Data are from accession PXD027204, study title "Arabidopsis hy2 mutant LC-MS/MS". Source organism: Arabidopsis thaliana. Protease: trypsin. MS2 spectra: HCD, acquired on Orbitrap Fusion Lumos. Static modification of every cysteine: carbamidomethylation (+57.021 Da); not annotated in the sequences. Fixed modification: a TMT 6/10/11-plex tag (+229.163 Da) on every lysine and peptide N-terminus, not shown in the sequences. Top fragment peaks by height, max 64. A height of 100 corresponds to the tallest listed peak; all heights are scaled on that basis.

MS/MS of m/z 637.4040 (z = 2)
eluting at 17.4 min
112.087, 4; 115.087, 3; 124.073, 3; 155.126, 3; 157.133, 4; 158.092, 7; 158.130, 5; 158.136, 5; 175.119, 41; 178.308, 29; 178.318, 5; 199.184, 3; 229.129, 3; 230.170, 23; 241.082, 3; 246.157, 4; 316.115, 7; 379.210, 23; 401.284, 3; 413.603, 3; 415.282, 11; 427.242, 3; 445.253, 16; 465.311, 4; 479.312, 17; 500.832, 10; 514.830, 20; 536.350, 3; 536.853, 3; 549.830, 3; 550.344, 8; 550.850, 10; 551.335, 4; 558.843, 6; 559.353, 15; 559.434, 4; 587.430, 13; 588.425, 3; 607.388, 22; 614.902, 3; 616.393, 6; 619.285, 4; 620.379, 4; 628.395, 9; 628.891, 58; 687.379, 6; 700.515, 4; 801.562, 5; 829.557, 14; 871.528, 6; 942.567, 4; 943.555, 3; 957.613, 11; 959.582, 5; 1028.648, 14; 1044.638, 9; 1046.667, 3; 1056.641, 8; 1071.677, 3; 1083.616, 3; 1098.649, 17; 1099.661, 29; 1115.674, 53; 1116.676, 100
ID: KLEQAAR (confidence 98%)
Monoisotopic mass: 1272.7920 Da; Explained intensity: 40%; Measured neutral mass: 1272.793 Da; Order taken from the database: none
Ion assignments: imm(R-NH3) 112.087, y1-NH3 158.092, y1 175.119, y2-NH3 229.129, whole tag 230.170, y2 246.157, y4-H2O 427.242, y4 445.253, b4++ 479.312, b5++ 514.830, b6++ 550.344, b6++ 13C 550.850, a1 559.434, b1 587.430, parent-H2O++ 628.395, parent-NH3++ 628.891, y6 687.379, b2 700.515, a3 801.562, b3 829.557, b4 957.613, b5 1028.648